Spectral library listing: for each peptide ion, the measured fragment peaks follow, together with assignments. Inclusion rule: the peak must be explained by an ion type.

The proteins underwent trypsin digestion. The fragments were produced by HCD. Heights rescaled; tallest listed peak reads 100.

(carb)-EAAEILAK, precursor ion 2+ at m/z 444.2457
102.055: 100 <immonium E>
129.102: 21 <y(1)-18>
130.086: 11 <y(1)-17>
143.082: 9 <int AA>
145.061: 50 <a(1)>
147.113: 28 <y(1)>
173.056: 86 <b(1)>
173.092: 12 <int AE-28>
183.077: 8 <int AE-18>
200.140: 7 <y(2)-18>
201.087: 23 <int AE>
215.139: 5 <int EI-28>
218.150: 45 <y(2)>
227.176: 6 <int IL>
243.133: 6 <int EI>
244.093: 22 <b(2)>
272.125: 28 <int AAE>
314.171: 17 <int AEI>
331.234: 35 <y(3)>
385.208: 23 <int AAEI>
427.255: 7 <int AEIL>
555.350: 7 <y(5)-18>
573.362: 23 <y(5)>
644.398: 33 <y(6)>
715.436: 36 <y(7)>
Confidence in the match: high, 90%